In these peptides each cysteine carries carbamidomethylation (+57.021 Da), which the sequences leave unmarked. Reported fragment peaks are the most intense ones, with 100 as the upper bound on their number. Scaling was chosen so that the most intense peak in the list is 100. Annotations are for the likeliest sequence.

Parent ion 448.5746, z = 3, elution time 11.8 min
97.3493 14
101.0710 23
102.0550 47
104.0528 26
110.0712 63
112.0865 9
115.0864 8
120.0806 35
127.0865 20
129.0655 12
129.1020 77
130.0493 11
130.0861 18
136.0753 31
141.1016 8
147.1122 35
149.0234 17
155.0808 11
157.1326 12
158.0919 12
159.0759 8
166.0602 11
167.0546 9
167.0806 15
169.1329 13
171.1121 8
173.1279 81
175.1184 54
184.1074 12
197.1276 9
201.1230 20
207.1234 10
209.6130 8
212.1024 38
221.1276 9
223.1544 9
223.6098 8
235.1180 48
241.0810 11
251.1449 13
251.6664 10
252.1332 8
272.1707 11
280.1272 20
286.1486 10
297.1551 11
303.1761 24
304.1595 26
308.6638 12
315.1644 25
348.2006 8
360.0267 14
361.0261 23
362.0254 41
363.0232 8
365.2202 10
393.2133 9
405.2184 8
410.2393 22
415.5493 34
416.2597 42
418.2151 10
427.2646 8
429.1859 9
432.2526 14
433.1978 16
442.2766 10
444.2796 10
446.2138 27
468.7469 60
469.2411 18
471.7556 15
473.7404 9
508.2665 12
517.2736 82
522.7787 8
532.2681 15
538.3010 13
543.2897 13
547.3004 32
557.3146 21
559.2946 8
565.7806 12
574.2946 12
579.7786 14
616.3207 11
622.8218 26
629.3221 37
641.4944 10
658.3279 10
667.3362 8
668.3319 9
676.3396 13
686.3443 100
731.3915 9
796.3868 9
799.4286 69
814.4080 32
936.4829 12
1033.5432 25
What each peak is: 175.1184 [y(1)+]; 304.1595 [y(2)+]; 433.1978 [y(3)+]; 532.2681 [y(4)+]; 629.3221 [y(5)+]; 315.1644 [y(5)++]; 686.3443 [y(6)+]; 799.4286 [y(7)+]; 936.4829 [y(8)+]; 468.7469 [y(8)++]; 1033.5432 [y(9)+]; 517.2736 [y(9)++]; 574.2946 [y(10)++]; 622.8218 [y(11)++]; 415.5493 [y(11)+++]; 197.1276 [b(2)+]; 158.0919 [y(1)-NH3+]; 286.1486 [y(2)-H2O+]; 668.3319 [y(6)-H2O+]; 508.2665 [y(9)-H2O++]; 565.7806 [y(10)-NH3++]; 169.1329 [a(2)+]; 348.2006 [int. PHL]; 446.2138 [int. PNPH]; 559.2946 [int. PNPHL]; 616.3207 [int. PNPHLG]; 102.0550 [imm. E]; 110.0712 [imm. H]; 112.0865 [imm. R-NH3]
Suggested sequence: VPNPHLGPVEER, 99%
Modifications: none | Formula: C59H94N18O18 | Mass error: +1.9 ppm | Matched intensity: 40% | Bond coverage: 11 of 11 | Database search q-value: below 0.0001 | From protein: Dysferlin (DYSF, A0A8C0PWT4) | Order taken from the database: none

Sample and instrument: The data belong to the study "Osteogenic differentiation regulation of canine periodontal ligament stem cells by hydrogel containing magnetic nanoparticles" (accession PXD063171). Sample organism: Canis lupus lupus. The study tests whether an injectable silk fibroin hydrogel containing magnetic nanohydroxyapatite and/or osteogenic growth peptide promotes osteogenic differentiation of canine periodontal ligament stem cells. Proteomics of cells cultured with the different hydrogel formulations was used to identify the signalling pathways involved. Sample conditions: material: periodontal ligament stem cells. Enzyme used for proteolysis: trypsin. Source instrument: Q Exactive.